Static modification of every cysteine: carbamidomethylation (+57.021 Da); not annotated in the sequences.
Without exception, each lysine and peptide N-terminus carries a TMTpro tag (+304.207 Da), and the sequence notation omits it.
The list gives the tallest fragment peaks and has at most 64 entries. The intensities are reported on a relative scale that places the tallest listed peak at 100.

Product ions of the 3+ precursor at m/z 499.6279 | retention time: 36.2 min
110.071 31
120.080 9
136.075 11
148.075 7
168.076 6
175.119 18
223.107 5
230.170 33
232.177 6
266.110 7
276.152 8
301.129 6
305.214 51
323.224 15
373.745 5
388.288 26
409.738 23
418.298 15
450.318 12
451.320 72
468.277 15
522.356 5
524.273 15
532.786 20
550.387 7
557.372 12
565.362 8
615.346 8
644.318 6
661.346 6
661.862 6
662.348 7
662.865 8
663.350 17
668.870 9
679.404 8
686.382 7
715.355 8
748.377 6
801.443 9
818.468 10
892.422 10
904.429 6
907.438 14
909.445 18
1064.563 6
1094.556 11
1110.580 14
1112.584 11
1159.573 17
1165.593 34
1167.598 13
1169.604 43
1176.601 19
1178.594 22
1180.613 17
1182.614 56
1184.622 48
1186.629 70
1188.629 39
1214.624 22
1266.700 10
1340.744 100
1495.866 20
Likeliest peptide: LREDNNK
Confidence in the match: probable, 90%
Molecular formula: C51[13C]14H111N15[15N]4O20
Precursor mass error: +1.0 ppm
Bonds covered: 4 of 6
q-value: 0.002
Protein's organism: Mus musculus
Annotation: {"cleaved tag": 305.214, "b4^2": 409.738, "b1": 418.298, "y1": 451.320, "b2-17": 557.372, "y2": 565.362, "y3": 679.404, "b4-17": 801.443, "b4": 818.468}

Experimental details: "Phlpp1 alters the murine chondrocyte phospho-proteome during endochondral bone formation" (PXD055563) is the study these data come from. Derived from Mus musculus. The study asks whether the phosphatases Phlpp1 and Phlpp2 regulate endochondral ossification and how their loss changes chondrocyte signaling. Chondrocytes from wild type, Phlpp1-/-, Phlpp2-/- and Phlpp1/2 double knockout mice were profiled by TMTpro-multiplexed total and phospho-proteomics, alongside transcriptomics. Recorded for this sample: material: chondrocytes; extract: total protein (unenriched); fraction: 04. Cleaved with trypsin. Acquisition was done on Orbitrap Fusion Lumos.